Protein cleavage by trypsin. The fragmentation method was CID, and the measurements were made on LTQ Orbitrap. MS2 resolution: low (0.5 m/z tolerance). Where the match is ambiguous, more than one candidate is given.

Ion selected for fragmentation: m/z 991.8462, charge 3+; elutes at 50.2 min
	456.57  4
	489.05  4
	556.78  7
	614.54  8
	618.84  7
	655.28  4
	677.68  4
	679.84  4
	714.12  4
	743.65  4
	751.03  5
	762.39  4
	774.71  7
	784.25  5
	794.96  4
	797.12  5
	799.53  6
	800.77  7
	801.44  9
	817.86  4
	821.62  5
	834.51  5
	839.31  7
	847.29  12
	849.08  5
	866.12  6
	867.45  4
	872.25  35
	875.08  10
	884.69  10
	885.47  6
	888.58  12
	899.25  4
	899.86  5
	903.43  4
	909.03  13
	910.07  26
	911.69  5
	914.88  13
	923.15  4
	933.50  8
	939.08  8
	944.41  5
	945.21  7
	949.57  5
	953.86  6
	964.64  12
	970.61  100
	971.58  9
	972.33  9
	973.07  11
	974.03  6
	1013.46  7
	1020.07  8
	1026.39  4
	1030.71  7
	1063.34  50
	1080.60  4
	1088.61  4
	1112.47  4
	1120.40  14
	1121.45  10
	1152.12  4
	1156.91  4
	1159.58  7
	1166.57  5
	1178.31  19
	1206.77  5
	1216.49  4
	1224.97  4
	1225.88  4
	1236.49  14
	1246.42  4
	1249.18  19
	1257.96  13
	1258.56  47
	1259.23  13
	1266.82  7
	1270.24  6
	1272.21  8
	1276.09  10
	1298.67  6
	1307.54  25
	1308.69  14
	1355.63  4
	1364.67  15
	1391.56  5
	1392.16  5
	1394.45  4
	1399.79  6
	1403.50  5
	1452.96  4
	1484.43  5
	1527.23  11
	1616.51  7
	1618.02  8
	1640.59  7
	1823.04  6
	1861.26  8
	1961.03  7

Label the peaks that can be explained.
801.44 is y6 | 847.29 is y14 2+ | 911.69 is y15 2+ +K | 1063.34 is y18 2+ +GM(ox)V | 1120.40 is y19 2+ +D | 1178.31 is y20 2+ +D | 1258.56 is y21 2+ +C(cam) | 1307.54 is y22 2+ +V | 872.25 is y22 3+ | 1364.67 is y23 2+ +I | 910.07 is y23 3+ | 1961.03 is b17 | 1030.71 is b18 2+ +V | 1272.21 is b22 2+ | 1249.18 is y21-H2O 2+ | 972.33 is b17-H2O 2+ or b17-NH3 2+

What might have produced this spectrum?
VFIVC(cam)DDGM(ox)VKFGYVDVVIEQLKQR (firm)

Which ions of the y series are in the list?
y6, y14, y15, y18, y19, y20, y21, y22 and y23.